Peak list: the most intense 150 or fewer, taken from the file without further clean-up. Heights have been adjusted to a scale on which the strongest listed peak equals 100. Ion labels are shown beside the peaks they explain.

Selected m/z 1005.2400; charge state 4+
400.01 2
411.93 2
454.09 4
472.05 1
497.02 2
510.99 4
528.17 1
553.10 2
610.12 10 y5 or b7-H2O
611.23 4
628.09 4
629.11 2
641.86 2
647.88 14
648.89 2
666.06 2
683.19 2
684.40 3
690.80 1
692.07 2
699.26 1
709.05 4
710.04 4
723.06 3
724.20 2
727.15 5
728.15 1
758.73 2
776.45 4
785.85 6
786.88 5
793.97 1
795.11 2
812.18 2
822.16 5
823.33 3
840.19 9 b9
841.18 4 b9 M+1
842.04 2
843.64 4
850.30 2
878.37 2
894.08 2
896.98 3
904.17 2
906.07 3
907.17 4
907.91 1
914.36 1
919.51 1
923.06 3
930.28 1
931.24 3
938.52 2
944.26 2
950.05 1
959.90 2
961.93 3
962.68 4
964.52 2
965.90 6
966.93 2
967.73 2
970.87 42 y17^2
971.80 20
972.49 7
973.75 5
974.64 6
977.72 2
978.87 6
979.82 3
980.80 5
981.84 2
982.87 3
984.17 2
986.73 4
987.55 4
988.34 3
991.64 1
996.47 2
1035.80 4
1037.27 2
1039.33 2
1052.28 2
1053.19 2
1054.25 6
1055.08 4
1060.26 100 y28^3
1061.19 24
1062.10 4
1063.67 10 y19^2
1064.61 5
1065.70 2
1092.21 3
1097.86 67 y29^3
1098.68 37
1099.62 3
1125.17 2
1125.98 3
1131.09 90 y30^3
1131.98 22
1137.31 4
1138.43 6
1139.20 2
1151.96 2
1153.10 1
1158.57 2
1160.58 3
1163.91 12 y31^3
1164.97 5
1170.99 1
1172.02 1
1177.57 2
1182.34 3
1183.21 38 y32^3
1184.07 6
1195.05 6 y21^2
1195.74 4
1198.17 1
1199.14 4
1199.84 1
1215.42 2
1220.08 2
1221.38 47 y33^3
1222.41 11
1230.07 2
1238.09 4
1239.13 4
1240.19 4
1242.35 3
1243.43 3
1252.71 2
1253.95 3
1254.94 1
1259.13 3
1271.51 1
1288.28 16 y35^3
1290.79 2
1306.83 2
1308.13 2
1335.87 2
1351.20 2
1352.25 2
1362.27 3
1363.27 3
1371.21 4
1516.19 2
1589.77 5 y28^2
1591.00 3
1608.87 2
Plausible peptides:
1. GVSIDGVVLPYETGEIDFGEPGTN[Deamidated]GQHSFYQLIHQGR	moderate

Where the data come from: Protein digestion was performed with trypsin. Fragmentation by CID. Fragment m/z values are accurate only to about 0.5.